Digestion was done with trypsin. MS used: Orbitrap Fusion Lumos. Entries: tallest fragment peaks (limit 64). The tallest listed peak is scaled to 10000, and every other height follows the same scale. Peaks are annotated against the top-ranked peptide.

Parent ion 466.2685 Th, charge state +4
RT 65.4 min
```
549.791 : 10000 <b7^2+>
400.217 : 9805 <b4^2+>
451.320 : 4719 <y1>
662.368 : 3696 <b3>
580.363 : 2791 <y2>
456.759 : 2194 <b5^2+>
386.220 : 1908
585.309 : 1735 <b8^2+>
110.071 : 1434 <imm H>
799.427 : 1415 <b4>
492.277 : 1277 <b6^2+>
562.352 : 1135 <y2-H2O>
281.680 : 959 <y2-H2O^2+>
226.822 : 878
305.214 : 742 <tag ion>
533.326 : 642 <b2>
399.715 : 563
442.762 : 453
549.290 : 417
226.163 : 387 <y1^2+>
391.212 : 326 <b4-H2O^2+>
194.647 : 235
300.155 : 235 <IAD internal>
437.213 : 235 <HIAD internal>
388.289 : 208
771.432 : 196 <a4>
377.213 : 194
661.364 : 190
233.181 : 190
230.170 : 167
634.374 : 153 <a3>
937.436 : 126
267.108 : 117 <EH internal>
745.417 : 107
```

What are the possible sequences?
[TMTpro]-VEEHIADALEK[TMTpro]
Confidence: high

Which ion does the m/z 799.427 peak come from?
m/z 799.427 represents b4, namely the first 4 residues (VEEH), charge 1+.

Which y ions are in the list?
y1 and y2.